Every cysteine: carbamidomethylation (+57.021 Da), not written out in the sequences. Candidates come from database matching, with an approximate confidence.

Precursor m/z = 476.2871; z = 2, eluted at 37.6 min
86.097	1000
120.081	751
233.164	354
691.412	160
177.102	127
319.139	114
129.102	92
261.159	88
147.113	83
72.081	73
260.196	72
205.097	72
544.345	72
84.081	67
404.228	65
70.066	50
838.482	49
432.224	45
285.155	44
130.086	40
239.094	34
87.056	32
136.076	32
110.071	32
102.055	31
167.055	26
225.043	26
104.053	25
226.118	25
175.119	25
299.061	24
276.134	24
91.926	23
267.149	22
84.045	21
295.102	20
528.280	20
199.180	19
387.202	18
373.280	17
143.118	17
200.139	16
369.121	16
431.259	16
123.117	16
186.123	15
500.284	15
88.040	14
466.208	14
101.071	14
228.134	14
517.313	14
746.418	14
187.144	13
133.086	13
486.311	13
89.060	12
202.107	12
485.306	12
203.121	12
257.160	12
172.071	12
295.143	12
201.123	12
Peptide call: LFFGNILK [very high, 99%]
Mods: none | Theoretical neutral mass: 950.5589 Da | Intensity explained: 79% | Backbone bonds with an ion: 6 of 7 | Source protein: Transcriptional regulator (Cthe_2890, A3DJF9) | Position in protein: 236-243 | Measured neutral mass: 950.560 Da
Peaks accounted for:
84.081: imm(K-17)
86.097: imm(L/I)
87.056: imm(N)
120.081: imm(F)
129.102: y1-18
130.086: y1-17
147.113: y1
172.071: internal GN
177.102: internal FG-28
200.139: internal NI-28
205.097: internal FG
228.134: internal NI
233.164: a2
260.196: y2
261.159: b2
267.149: internal FF-28
285.155: internal GNI
295.143: internal FF
319.139: internal FGN
373.280: y3
432.224: internal FGNI
466.208: internal FFGN
544.345: y5
691.412: y6
838.482: y7

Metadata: Sample conditions: organism: SEM1b microbial consortium (Ruminiclostridium thermocellum, Coprothermobacter proteolyticus, Methanothermobacter thermautotrophicus and others); material: cells from culture; medium: spruce cellulose medium; time: 13 h. Protein digestion was performed with trypsin. Run on Q Exactive, fragmented with HCD.